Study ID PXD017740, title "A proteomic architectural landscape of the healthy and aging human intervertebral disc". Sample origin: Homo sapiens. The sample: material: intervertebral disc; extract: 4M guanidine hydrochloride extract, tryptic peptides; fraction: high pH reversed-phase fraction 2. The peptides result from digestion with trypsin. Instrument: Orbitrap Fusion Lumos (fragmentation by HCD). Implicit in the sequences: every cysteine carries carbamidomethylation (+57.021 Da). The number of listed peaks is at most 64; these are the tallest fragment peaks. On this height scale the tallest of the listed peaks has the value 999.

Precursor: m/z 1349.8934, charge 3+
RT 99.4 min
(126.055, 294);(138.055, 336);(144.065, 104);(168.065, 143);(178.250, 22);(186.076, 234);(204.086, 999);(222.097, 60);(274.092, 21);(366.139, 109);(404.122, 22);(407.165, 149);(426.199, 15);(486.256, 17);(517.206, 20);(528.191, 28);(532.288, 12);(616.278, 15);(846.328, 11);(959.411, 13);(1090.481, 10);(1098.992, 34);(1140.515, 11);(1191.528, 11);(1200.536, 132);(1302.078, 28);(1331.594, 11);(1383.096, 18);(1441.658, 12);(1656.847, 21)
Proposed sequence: DQCIVDDITYNVNDTFHK with an N-glycan of about 1851 Da, composition not settled
Certainty: 90%
Could also be: none in contention
Observed mass: 4046.658 Da
Ion assignments: 138.06 (HexNAc fragment oxonium) | 144.07 (HexNAc fragment oxonium) | 168.07 (HexNAc-2H2O oxonium) | 186.08 (HexNAc-H2O oxonium) | 204.09 (HexNAc oxonium) | 366.14 (HexHexNAc oxonium) | 404.12 (b3) | 517.21 (b4) | 528.19 (Hex2HexNAc oxonium) | 532.29 (y4) | 616.28 (b5) | 846.33 (b7) | 959.41 (b8) | 1098.99 (Y0++) | 1200.54 (Y1++) | 1302.08 (Y2++) | 1383.10 (Y3++)